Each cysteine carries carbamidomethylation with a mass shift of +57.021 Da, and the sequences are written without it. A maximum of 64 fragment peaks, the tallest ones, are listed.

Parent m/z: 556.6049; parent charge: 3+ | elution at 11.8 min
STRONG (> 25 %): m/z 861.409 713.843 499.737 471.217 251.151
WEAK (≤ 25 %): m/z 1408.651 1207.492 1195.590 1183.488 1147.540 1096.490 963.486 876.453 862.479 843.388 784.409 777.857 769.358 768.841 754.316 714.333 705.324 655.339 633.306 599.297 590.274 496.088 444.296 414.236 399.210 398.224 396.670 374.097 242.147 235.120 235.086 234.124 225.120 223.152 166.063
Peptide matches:
* IQNDPHSPYGDISPK: high, 90%
PTMs: none
Chemical formula: C73H110N20O25
Intensity explained: 29%
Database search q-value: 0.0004
Stretches of unproven order: N3-D4, P5-H6, P8-K15
Ion assignments:
| m/z | ion |
|---|---|
| 876.45 | y(8) |
| 963.49 | y(9) |
| 599.30 | y(11)^2+ |
| 713.84 | y(13)^2+ |
| 777.86 | y(14)^2+ |
| 242.15 | b(2) |
| 471.22 | b(4) |
| 705.32 | b(6) |
| 1408.65 | y(13)-H2O |
| 769.36 | y(14)-NH3^2+ |
| 225.12 | b(2)-NH3 |
| 1207.49 | b(11)-NH3 |

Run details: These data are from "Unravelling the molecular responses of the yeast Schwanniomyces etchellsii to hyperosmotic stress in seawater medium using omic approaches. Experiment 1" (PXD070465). Peptides were produced with trypsin as the protease. The peptides were measured on TripleTOF 6600+.